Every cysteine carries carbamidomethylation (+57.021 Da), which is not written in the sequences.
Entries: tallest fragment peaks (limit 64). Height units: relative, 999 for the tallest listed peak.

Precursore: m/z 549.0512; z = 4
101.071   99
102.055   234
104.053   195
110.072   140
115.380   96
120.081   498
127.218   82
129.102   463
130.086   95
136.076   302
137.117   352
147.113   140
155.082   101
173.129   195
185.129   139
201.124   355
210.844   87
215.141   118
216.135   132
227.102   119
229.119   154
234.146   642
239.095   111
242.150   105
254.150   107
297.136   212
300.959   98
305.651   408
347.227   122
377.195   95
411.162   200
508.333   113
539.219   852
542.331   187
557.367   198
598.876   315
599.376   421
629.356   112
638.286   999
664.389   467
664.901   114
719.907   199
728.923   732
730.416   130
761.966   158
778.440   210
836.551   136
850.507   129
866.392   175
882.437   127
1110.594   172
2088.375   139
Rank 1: SGHEQVVEMLLDRAAPILSK (firm, 99%)
Precursor mass error: +6.1 ppm
Explained intensity: 64%
Order taken from the database: S1-E4, L11-A15, P16-I17
Ions assigned:
Q immonium	101.071
E immonium	102.055
M immonium	104.053
H immonium	110.072
y1-H2O	129.102
y1-NH3	130.086
y1	147.113
LS-CO internal	173.129
LS internal	201.124
y2-H2O	216.135
VE internal	229.119
y2	234.146
y3	347.227
b4	411.162
b5	539.219
y10(2+)	542.331
y5	557.367
y11(2+)	598.876
y11(2+)+i	599.376
b6	638.286
y12(2+)	664.389
y13-H2O(2+)	719.907
y13(2+)	728.923
y14(2+)	778.440
b8	866.392

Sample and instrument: The biological source of the sample is Homo sapiens. The sample: material: prostate tissue, FFPE radical prostatectomy; extract: whole cell protein extract, FASP digest; method: super-SILAC spike-in, SAX fractionation, Q Exactive. Cleavage enzyme: trypsin. Acquired with HCD fragmentation.